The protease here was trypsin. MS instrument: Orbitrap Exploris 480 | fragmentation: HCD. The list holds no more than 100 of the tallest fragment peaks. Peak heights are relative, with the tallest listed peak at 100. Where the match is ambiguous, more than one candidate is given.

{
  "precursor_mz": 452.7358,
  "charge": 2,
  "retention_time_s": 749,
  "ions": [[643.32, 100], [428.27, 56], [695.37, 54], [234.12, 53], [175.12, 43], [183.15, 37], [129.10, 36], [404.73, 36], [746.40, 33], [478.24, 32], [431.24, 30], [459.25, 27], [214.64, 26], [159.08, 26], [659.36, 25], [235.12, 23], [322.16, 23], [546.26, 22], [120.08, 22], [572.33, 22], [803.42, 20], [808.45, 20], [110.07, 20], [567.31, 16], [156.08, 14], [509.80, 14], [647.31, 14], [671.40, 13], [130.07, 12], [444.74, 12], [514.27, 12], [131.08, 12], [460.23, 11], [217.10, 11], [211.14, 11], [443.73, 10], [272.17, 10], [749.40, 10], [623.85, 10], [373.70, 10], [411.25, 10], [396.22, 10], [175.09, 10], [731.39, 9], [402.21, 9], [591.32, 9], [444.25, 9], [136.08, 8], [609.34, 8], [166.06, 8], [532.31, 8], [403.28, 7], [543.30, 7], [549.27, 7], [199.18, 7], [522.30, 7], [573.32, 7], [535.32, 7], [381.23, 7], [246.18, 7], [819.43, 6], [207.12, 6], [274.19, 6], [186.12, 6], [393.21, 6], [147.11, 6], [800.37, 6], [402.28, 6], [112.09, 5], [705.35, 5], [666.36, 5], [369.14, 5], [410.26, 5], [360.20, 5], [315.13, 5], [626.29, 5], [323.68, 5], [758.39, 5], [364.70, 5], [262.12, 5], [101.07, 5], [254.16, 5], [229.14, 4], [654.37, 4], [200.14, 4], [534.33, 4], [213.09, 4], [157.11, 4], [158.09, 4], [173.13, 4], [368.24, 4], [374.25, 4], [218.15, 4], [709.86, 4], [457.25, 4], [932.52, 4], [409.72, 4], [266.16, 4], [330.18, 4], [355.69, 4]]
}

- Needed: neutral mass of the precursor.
  903.457 Da, calculated as (m/z − 1.00728) × 2.

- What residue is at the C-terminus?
  H, histidine.

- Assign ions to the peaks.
    156.08 y1 +H
  459.25 y3 +FR
  572.33 y4 +L
  659.36 y5 +S
  330.18 y5²⁺
  746.40 y6 +S
  373.70 y6²⁺
  803.42 y7 +G
  402.21 y7²⁺
  159.08 b2 +TG
  749.40 b7
  364.70 y6-H2O²⁺
  393.21 y7-H2O²⁺
  315.13 b4-H2O
  731.39 b7-H2O
  131.08 a2
  443.73 precursor-H2O²⁺
  110.07 imm H
  112.09 imm R-NH3
  120.08 imm F

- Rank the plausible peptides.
  TGSSLFRH, secure
Further peaks fit a co-eluting peptide: NFPDAQGR, 2+, precursor 452.72. Ions: y1 175.12, b2 262.12, y3 360.20, y4 431.24, y5 546.26, y6 643.32